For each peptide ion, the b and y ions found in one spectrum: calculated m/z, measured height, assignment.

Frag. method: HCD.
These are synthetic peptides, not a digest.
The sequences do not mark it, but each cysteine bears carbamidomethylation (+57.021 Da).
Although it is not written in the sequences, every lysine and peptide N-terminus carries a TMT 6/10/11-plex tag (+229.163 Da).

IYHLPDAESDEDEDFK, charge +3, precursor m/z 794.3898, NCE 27
756.461   100.0% <b4>
813.354   67.0% <y12 2+>
643.377   65.0% <b3>
584.814   63.0% <b8 2+>
523.344   53.0% <y2>
685.843   50.0% <b10 2+>
807.878   40.0% <b12 2+>
376.276   39.0% <y1>
638.371   39.0% <y3>
750.364   35.0% <b11 2+>
484.774   33.0% <b6 2+>
322.192   31.0% <b3 2+>
767.414   31.0% <y4>
882.441   31.0% <y5>
520.292   29.0% <b7 2+>
628.330   23.0% <b9 2+>
929.913   23.0% <b14 2+>
378.734   20.0% <b4 2+>
1213.542   18.0% <y8>
872.399   16.0% <b13 2+>
1011.483   16.0% <y6>
506.318   15.0% <b2>
1126.510   12.0% <y7>
869.896   9.0% <y13 2+>
343.254   7.0% <b1>
1342.585   5.0% <y9>
968.540   4.0% <b6>
1003.447   4.0% <b15 2+>
1413.622   4.0% <y10>
427.260   3.0% <b5 2+>
1168.620   3.0% <b8>
1625.702   3.0% <y12>
607.275   2.0% <y8 2+>
707.315   2.0% <y10 2+>
1039.577   2.0% <b7>
1528.649   2.0% <y11>

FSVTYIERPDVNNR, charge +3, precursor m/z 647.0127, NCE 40
502.273   100.0% <y4>
714.353   75.0% <y6>
664.387   70.0% <b4>
175.119   69.0% <y1>
719.382   61.0% <b10 2+>
827.450   47.0% <b5>
563.339   38.0% <b3>
464.271   33.0% <b2>
377.239   19.0% <b1>
435.731   18.0% <y7 2+>
882.960   16.0% <b13 2+>
617.300   15.0% <y5>
781.900   15.0% <y13 2+>
940.534   13.0% <b6>
613.343   12.0% <b8 2+>
825.938   11.0% <b12 2+>
1069.577   10.0% <b7>
289.162   7.0% <y2>
357.680   7.0% <y6 2+>
403.205   7.0% <y3>
638.326   6.0% <y10 2+>
688.849   6.0% <y11 2+>
870.454   6.0% <y7>
738.384   4.0% <y12 2+>
556.794   3.0% <y9 2+>
768.917   3.0% <b11 2+>
309.154   2.0% <y5 2+>

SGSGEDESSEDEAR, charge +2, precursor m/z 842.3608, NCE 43
375.199   100.0% <y3>
246.156   96.0% <y2>
175.119   77.0% <y1>
762.347   76.0% <b6>
922.375   38.0% <y8>
891.389   30.0% <b7>
317.202   29.0% <b1>
793.332   26.0% <y7>
647.320   22.0% <b5>
490.226   20.0% <y4>
461.256   18.0% <b3>
374.224   17.0% <b2>
1309.523   14.0% <b11>
978.421   13.0% <b8>
518.277   12.0% <b4>
1037.402   12.0% <y9>
706.300   9.0% <y6>
1310.498   7.0% <y12>

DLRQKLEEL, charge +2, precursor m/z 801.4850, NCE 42
629.390   100.0% <y8 2+>
572.848   55.0% <y7 2+>
345.197   46.0% <b1>
671.416   18.0% <b7 2+>
1257.773   18.0% <y8>
988.588   17.0% <y6>
614.382   15.0% <b3>
742.441   15.0% <b4>
458.281   12.0% <b2>
550.353   12.0% <b5 2+>
735.938   10.0% <b8 2+>
1144.689   10.0% <y7>
860.529   9.0% <y5>
606.895   7.0% <b6 2+>
132.102   3.0% <y1>

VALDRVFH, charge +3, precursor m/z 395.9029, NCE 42
156.077   100.0% <y1>
400.276   62.0% <b2>
392.748   53.0% <b5 2+>
329.239   52.0% <b1>
628.387   30.0% <b4>
513.360   17.0% <b3>
303.145   16.0% <y2>
857.463   7.0% <y7>
442.282   5.0% <b6 2+>
558.315   4.0% <y4>
673.342   4.0% <y5>
429.235   3.0% <y7 2+>
786.426   3.0% <y6>
279.661   2.0% <y4 2+>
402.214   2.0% <y3>

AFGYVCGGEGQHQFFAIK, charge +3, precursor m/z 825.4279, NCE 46
668.361   100.0% <b4>
376.276   89.0% <y1>
505.297   65.0% <b3>
301.207   59.0% <b1>
767.429   44.0% <b5>
489.360   33.0% <y2>
448.276   26.0% <b2>
560.397   26.0% <y3>
707.465   19.0% <y4>
927.460   16.0% <b6>
854.534   13.0% <y5>
1041.503   12.0% <b8>
1170.545   9.0% <b9>
1227.567   6.0% <b10>
1355.625   6.0% <b11>
985.493   4.0% <y15 2+>
982.592   3.0% <y6>

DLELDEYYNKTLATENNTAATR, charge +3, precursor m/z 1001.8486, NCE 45
345.197   100.0% <b1>
815.435   77.0% <b5>
587.324   70.0% <b3>
944.477   44.0% <b6>
175.119   34.0% <y1>
458.281   34.0% <b2>
700.408   20.0% <b4>
747.374   15.0% <y7>
1107.541   15.0% <b7>
1048.502   13.0% <y10>
418.241   11.0% <y4>
633.331   9.0% <y6>
977.465   9.0% <y9>
1161.586   9.0% <y11>
519.289   8.0% <y5>
1262.634   8.0% <y12>
276.167   7.0% <y2>
347.204   7.0% <y3>
876.417   6.0% <y8>
871.456   5.0% <b10 2+>
921.980   4.0% <b11 2+>
1270.604   4.0% <b8>
1384.647   4.0% <b9>
1014.041   2.0% <b13 2+>

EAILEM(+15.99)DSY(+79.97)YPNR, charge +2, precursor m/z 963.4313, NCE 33
879.340   100.0% <y6>
543.334   98.0% <b3>
430.250   79.0% <b2>
359.213   73.0% <b1>
656.418   59.0% <b4>
785.461   55.0% <b5>
386.215   47.0% <y3>
175.119   43.0% <y1>
1047.523   23.0% <b7>
549.278   17.0% <y4>
994.367   14.0% <y7>
1383.529   11.0% <y10>
1141.402   10.0% <y8>
1540.648   9.0% <b10>
792.308   8.0% <y5>
1270.445   7.0% <y9>
1496.613   6.0% <y11>
289.162   4.0% <y2>

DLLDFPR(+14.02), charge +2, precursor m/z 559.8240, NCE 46
345.197   100.0% <b1>
686.392   97.0% <b4>
189.135   81.0% <y1>
433.256   70.0% <y3>
458.281   57.0% <b2>
286.187   24.0% <y2>
571.365   24.0% <b3>
774.451   9.0% <y6>
548.283   4.0% <y4>
661.367   3.0% <y5>
833.461   3.0% <b5>

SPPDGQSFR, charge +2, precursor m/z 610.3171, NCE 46
594.299   100.0% <y5>
175.119   51.0% <y1>
317.202   49.0% <b1>
626.335   24.0% <b4>
806.379   18.0% <y7>
709.326   16.0% <y6>
903.432   13.0% <y8>
683.356   9.0% <b5>
322.187   8.0% <y2>
409.219   7.0% <y3>
414.255   6.0% <b2>
811.415   4.0% <b6>
898.447   3.0% <b7>
403.693   2.0% <y7 2+>
452.220   1.0% <y8 2+>

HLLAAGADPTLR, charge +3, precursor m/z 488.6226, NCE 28
486.303   100.0% <y4>
332.721   78.0% <b4 2+>
480.313   72.0% <b2>
297.202   49.0% <b3 2+>
729.389   43.0% <y7>
367.229   38.0% <b1>
593.397   27.0% <b3>
396.750   25.0% <b6 2+>
800.426   24.0% <y8>
368.239   22.0% <b5 2+>
871.463   22.0% <y9>
601.330   19.0% <y5>
664.434   19.0% <b4>
240.660   15.0% <b2 2+>
243.655   13.0% <y4 2+>
672.367   10.0% <y6>
489.782   8.0% <b8 2+>
735.471   5.0% <b5>
175.119   4.0% <y1>
301.169   4.0% <y5 2+>
792.493   4.0% <b6>
389.251   3.0% <y3>
400.717   3.0% <y8 2+>
184.118   2.0% <b1 2+>
432.269   2.0% <b7 2+>
978.557   2.0% <b8>
288.203   1.0% <y2>
365.198   1.0% <y7 2+>
436.235   1.0% <y9 2+>